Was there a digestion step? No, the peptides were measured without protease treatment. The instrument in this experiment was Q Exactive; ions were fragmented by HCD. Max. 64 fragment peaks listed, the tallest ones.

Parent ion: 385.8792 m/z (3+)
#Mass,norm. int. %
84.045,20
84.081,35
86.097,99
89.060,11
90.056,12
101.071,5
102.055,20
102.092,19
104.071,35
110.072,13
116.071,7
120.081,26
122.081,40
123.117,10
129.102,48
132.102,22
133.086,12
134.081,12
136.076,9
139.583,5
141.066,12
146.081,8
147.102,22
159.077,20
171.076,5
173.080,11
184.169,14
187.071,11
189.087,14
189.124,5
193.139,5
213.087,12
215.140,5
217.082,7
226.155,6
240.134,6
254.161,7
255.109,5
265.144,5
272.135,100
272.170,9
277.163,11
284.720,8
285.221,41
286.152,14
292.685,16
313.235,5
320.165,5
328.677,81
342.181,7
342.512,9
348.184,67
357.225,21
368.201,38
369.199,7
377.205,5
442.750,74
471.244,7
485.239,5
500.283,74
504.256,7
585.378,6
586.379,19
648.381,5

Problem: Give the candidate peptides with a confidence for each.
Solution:
#1 RDIRDPRDL 90%

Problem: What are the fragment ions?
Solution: {"L/I immonium": 86.097, "y1": 132.102, "int(DP)": 213.087, "int(PR)": 254.161, "b2-NH3": 255.109, "b2": 272.135, "b5-NH3 2+": 320.165, "b5 2+": 328.677, "a3": 357.225, "b6-H2O 2+": 368.201, "b6 2+": 377.205, "y7 2+": 442.750, "y4": 500.283, "b8-NH3 2+": 504.256}

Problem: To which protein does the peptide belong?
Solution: Nuclear receptor coactivator 5 (NCOA5, Q9HCD5), residues 52 to 60.

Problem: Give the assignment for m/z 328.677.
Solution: The peak at m/z 328.677 is the ion b5 2+, which here means the first 5 residues (RDIRD), charge 2+.

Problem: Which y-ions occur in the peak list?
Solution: y1, y4 and y7.